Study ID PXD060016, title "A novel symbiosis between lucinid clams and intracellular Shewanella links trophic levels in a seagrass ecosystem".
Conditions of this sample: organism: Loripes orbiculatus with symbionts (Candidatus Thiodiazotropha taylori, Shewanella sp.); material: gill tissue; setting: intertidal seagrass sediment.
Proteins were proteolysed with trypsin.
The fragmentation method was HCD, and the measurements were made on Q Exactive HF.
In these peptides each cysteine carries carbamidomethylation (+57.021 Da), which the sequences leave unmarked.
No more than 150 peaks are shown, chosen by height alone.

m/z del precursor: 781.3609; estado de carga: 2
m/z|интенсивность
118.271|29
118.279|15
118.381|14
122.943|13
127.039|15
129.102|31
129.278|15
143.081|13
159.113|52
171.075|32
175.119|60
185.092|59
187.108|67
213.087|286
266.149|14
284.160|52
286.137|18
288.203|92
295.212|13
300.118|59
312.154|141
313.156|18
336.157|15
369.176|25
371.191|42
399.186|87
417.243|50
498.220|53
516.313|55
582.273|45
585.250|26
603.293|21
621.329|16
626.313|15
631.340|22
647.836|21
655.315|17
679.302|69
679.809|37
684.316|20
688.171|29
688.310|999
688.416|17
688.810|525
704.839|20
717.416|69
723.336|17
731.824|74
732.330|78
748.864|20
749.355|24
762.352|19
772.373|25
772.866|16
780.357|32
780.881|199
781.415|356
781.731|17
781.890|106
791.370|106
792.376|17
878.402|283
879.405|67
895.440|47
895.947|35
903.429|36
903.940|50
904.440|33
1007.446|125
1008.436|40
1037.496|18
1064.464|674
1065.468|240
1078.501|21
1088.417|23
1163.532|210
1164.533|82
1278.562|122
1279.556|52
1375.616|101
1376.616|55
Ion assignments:
175.119	y1
288.203	y2
417.243	y3
516.313	y4
631.340	y5
791.370	y6
878.402	y7
1007.446	y8
1064.464	y9
1163.532	y10
582.273	y10^2
1278.562	y11
1375.616	y12
688.310	y12^2
731.824	y13^2
187.108	b2
284.160	b3
399.186	b4
684.316	b7
679.302	y12-18^2
266.149	b3-18
159.113	a2
371.191	a4
185.092	internal SP
213.087	internal PD
286.137	internal VGE
300.118	internal SPD
312.154	internal PDV
369.176	internal PDVG
498.220	internal PDVGE
585.250	internal PDVGES
313.156	internal PDV isotope
679.809	y12-18^2 isotope
688.810	y12^2 isotope
732.330	y13^2 isotope
792.376	y6 isotope
879.405	y7 isotope
1065.468	y9 isotope
1164.533	y10 isotope
1279.556	y11 isotope
1376.616	y12 isotope
Peptide: VSPDVGESCDVEIR
Match confidence: very high
Other candidates: -
Mods: only the fixed ones
Calculated mass: 1560.7090 Da
Explained intensity: 77%
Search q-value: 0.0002
From protein: Aminomethyltransferase (gcvT, A0A9E4N8G2)
Position in protein: 326-339
Order not shown by the fragments: none